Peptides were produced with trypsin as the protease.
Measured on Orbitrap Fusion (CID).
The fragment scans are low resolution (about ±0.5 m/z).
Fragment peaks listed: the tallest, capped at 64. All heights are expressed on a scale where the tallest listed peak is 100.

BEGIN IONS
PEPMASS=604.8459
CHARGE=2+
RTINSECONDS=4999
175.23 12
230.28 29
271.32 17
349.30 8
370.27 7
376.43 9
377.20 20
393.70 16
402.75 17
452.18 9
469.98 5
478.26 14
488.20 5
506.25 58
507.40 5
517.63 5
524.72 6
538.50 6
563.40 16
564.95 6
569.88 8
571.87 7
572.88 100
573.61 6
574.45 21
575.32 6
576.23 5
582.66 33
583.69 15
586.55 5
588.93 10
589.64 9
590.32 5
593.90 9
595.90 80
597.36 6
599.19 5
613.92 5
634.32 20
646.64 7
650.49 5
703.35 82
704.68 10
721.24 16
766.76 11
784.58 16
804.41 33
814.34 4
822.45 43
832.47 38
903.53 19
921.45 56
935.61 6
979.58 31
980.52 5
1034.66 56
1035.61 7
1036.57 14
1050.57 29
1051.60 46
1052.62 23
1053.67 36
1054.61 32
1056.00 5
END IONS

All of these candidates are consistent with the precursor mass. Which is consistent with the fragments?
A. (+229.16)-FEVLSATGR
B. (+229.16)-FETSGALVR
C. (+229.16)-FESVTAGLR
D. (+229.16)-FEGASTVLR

Candidate D, (+229.16)-FEGASTVLR. Matches (b and y ions) = 6 for A, 8 for B, 8 for C and 14 for D.

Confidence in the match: near certain, 99%
Matched peaks: 175.23 (y1 +R); 703.35 (y7); 832.47 (y8 +E); 377.20 (b1 +(+229.16)-F); 506.25 (b2 +E); 563.40 (b3 +G); 634.32 (b4 +A); 721.24 (b5 +S); 822.45 (b6 +T); 921.45 (b7 +V); 1034.66 (b8 +L); 370.27 (y3-NH3); 814.34 (y8-H2O); 804.41 (b6-H2O); 903.53 (b7-H2O); 349.30 (a1); 478.26 (a2); 595.90 (precursor-H2O^2); 507.40 (b2 iso1); 1035.61 (b8 iso1)